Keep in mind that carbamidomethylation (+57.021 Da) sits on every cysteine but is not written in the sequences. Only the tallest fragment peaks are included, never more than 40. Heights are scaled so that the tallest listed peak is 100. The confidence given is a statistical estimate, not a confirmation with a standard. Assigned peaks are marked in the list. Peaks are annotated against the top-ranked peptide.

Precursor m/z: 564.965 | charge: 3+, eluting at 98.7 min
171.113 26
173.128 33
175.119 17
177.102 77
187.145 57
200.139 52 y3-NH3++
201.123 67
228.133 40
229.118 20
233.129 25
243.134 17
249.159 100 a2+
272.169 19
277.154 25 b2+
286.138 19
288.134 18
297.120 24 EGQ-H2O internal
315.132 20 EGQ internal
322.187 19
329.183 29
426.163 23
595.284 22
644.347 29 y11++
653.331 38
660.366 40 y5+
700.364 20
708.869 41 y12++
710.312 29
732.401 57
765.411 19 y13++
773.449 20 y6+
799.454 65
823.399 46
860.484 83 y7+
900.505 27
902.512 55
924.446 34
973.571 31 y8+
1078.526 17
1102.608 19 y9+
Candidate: YLEGQEISIDELRK (firm)
Chemical formula: C74H121N19O26
Intensity explained: 36%
Bond coverage: 8 of 13
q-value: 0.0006
Protein's organism: Aquifex aeolicus
Precursor neutral mass: 1691.873 Da
Residues the ladder does not order: G4-Q5, D10-K14

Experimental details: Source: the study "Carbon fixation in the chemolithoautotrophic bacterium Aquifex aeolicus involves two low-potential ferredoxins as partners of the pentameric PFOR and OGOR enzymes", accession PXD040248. The sample was taken from Aquifex aeolicus. Shotgun proteomic profiling of the chemolithoautotrophic hyperthermophile Aquifex aeolicus grown on hydrogen, thiosulfate and CO2, to check which carbon fixation enzymes (reverse TCA cycle, putative Wood-Ljungdahl-like pathway) are produced. These two runs are duplicate total-protein extracts prepared with the S-Trap method; there is no experimental contrast. The sample: strain: VF5; material: cells; medium: SME mineral medium with H2/CO2 and thiosulfate; time: late exponential phase; extract: soluble fraction. Cleavage enzyme: trypsin. Mass spectrometer: Q Exactive. Fragmentation method: HCD.